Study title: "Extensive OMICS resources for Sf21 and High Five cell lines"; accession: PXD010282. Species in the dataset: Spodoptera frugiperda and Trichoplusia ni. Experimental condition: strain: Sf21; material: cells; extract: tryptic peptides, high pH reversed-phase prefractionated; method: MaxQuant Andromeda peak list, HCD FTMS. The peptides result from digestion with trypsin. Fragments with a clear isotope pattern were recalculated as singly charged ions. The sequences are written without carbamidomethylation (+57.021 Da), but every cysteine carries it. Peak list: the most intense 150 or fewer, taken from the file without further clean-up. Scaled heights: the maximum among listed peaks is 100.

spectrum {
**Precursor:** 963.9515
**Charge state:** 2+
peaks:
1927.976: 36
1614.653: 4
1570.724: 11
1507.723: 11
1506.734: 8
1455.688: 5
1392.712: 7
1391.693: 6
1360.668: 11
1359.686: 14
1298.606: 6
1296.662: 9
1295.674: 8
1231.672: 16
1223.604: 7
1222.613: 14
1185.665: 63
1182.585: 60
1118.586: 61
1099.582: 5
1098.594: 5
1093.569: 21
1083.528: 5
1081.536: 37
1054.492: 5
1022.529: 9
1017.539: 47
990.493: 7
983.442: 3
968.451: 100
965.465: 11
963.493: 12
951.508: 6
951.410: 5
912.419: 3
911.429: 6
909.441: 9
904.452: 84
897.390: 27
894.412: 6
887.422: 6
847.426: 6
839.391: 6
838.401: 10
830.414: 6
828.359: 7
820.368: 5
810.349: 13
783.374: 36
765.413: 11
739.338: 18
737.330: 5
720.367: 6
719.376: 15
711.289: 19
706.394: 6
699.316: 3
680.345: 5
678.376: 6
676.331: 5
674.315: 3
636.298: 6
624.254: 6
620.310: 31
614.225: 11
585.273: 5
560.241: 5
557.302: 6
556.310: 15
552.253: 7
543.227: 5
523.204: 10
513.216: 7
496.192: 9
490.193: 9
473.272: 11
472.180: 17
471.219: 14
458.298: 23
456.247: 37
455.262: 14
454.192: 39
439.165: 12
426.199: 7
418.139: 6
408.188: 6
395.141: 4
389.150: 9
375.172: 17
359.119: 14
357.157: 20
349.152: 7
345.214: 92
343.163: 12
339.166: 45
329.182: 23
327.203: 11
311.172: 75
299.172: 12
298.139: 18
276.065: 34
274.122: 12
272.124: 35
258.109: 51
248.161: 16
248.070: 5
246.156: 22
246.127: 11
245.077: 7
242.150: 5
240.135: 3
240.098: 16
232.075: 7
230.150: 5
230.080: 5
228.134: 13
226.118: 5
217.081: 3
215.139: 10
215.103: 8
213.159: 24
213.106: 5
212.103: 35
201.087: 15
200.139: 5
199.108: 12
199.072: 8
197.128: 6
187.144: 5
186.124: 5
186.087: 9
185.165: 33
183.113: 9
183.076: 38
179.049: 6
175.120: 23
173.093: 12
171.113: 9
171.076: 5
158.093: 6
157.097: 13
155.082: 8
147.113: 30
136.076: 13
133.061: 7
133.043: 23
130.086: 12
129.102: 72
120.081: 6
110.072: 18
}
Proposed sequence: EAGVDCLTLGQYM(+15.99)QPTK (very high)
Chemical formula: C81H131N21O29S2
Calculated mass: 1925.8863 Da
Precursor mass error: +1.1 ppm
Backbone bonds with an ion: 15 of 16
Peak annotations: 129.102 (y1-H2O), 130.086 (y1-NH3), 133.043 (Imm-C(cam)), 136.076 (Imm-Y), 147.113 (y1), 173.093 (a2), 183.076 (b2-H2O), 201.087 (b2), 228.134 (int(AGV)), 230.150 (y2-H2O), 240.098 (b3-H2O), 248.161 (y2), 258.109 (b3), 272.124 (int(GVD)), 299.172 (int(LGQ)), 327.203 (y3-H2O), 339.166 (b4-H2O), 343.163 (int(AGVD)), 345.214 (y3), 349.152 (int(GQY)), 357.157 (int(CLT-H2O)), 375.172 (int(CLT)), 389.150 (int(DCL)), 439.165 (int(QYM(+15.99))), 454.192 (b5-H2O), 455.262 (y4-H2O), 456.247 (y4-NH3), 473.272 (y4), 556.310 (y5-CH4SO), 614.225 (b6-H2O), 620.310 (y5), 719.376 (y6-CH4SO), 783.374 (y6), 828.359 (b8-H2O), 894.412 (y7-NH3), 904.452 (y8-CH4SO), 911.429 (y7), 968.451 (y8), 1017.539 (y9-CH4SO), 1081.536 (y9), 1118.586 (y10-CH4SO), 1182.585 (y10), 1231.672 (y11-CH4SO), 1295.674 (y11), 1391.693 (y12-CH4SO), 1455.688 (y12), 1506.734 (y13-CH4SO), 1570.724 (y13)